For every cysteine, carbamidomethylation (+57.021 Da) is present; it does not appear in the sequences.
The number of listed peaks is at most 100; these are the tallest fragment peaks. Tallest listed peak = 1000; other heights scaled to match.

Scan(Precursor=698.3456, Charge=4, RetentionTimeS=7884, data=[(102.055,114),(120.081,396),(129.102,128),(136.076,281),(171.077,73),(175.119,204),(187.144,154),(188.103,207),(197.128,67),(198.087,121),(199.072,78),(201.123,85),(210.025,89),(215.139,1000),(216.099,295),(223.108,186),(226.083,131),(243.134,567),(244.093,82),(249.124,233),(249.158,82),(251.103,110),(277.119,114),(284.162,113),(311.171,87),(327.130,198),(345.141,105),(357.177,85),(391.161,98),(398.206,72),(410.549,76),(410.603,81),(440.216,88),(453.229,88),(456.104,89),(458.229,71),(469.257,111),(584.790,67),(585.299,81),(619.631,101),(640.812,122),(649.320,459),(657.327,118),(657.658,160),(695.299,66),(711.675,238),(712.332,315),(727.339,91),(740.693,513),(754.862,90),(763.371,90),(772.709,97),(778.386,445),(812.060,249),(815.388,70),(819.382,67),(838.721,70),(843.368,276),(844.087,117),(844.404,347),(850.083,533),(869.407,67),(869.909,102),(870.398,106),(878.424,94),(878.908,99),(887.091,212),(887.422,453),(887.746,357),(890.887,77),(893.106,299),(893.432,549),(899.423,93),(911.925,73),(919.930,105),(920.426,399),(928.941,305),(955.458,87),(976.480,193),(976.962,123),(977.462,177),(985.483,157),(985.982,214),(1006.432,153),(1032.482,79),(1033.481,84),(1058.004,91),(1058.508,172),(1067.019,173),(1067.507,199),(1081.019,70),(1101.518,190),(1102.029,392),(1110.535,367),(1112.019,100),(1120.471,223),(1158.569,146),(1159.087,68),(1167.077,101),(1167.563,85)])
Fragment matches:
mz,ion
175.119,y1 +R
469.257,y3 +FF
727.339,y5 +EE
649.320,y9²⁺
763.371,y11²⁺ +LD
878.424,y13²⁺ +TE
928.941,y14²⁺ +T
619.631,y14³⁺
985.483,y15²⁺ +I
657.327,y15³⁺
1067.019,y16²⁺ +Y
711.675,y16³⁺
1110.535,y17²⁺ +S
740.693,y17³⁺
1167.077,y18²⁺ +L
778.386,y18³⁺
812.060,y19³⁺ +T
850.083,y20³⁺ +N
893.106,y21³⁺ +E
243.134,b2 +IE
357.177,b3 +N
458.229,b4 +T
640.812,y9-NH3²⁺
754.862,y11-NH3²⁺
819.382,y12-NH3²⁺
869.407,y13-H2O²⁺
869.909,y13-NH3²⁺
919.930,y14-H2O²⁺
920.426,y14-NH3²⁺
976.480,y15-H2O²⁺
976.962,y15-NH3²⁺
1058.004,y16-H2O²⁺
1058.508,y16-NH3²⁺
1101.518,y17-H2O²⁺
1102.029,y17-NH3²⁺
1158.569,y18-NH3²⁺
440.216,b4-H2O
215.139,a2
188.103,int NT-CO
198.087,int NT-H2O
201.123,int LS
216.099,int NT
223.108,int SY-CO
226.083,int EN-H2O
244.093,int EN
249.124,int EF-CO
251.103,int SY
277.119,int EF
327.130,int ENT-H2O
345.141,int ENT
102.055,E immonium
120.081,F immonium
136.076,Y immonium
657.658,y15³⁺ isotope
977.462,y15-NH3²⁺ isotope
985.982,y15²⁺ isotope
First choice: IENTLSYITTELDEREREEFFR
Estimated probability: 0.99
Mods: none
Formula: C122H188N32O43
Mass error: +0.9 ppm
Matched intensity: 66%
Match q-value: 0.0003
Precursor neutral mass: 2789.353 Da
Residues whose order the peaks leave open: T10-E11, L12-D13, E14-R17

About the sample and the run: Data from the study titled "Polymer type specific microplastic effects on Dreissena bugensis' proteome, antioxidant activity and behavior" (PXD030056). The sample comes from Dreissena rostriformis bugensis. Experimental condition: material: digestive gland. Digestion enzyme: trypsin. Measured on Q Exactive HF-X.